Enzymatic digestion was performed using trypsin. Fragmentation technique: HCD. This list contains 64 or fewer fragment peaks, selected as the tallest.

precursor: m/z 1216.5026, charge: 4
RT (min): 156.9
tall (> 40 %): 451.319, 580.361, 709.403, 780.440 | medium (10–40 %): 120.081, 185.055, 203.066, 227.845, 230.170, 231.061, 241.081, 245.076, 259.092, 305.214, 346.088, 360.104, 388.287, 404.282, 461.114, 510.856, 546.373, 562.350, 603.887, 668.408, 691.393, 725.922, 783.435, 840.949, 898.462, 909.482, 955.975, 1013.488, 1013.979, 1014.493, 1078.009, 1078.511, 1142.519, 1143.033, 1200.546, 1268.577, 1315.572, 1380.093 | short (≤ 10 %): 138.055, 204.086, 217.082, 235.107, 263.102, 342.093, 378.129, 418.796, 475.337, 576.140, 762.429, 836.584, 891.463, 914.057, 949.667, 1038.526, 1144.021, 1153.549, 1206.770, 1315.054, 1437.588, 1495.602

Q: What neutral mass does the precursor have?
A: Mass (neutral) 4861.981 Da, computed as (m/z − 1.00728) × 4.

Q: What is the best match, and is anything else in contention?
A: (+304.21)-VK(+304.21)LAADEDDDDDDEEDDDEDDDDDDFDDEEAEEK(+304.21) (99%)

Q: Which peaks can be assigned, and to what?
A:
m/z 451.319: y1
m/z 580.361: y2
m/z 780.440: y4
m/z 709.403: y3
m/z 120.081: imm F
m/z 231.061: int. DD
m/z 1078.511: b14++ M+1
m/z 909.482: y5
m/z 346.088: int. DDD
m/z 245.076: int. DE
m/z 1013.488: b13++
m/z 603.887: b6++
m/z 305.214: intact tag
m/z 404.282: b1
m/z 1078.009: b14++
m/z 955.975: b12++
m/z 1268.577: y8
m/z 510.856: b4++
m/z 241.081: int. EE-H2O
m/z 461.114: int. DDDD
m/z 203.066: int. DD-CO
m/z 360.104: int. DED
m/z 691.393: y3-H2O
m/z 562.350: y2-H2O
m/z 840.949: b10++
m/z 546.373: b5++
m/z 898.462: b11++
m/z 725.922: b8++
m/z 259.092: int. EE
m/z 783.435: b9++
m/z 668.408: b7++
m/z 836.584: b2
m/z 342.093: int. DED-H2O
m/z 217.082: int. DE-CO
m/z 418.796: b2++
m/z 475.337: b3++
m/z 1153.549: y7
m/z 378.129: int. DDF
m/z 1038.526: y6
m/z 1206.770: b6
m/z 949.667: b3
m/z 235.107: int. DF-CO
m/z 762.429: y4-H2O
m/z 263.102: int. DF

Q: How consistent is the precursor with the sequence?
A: The deviation from the calculated m/z of 1216.5022 is +0.3 ppm.

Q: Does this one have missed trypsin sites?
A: Yes, 1: after K2.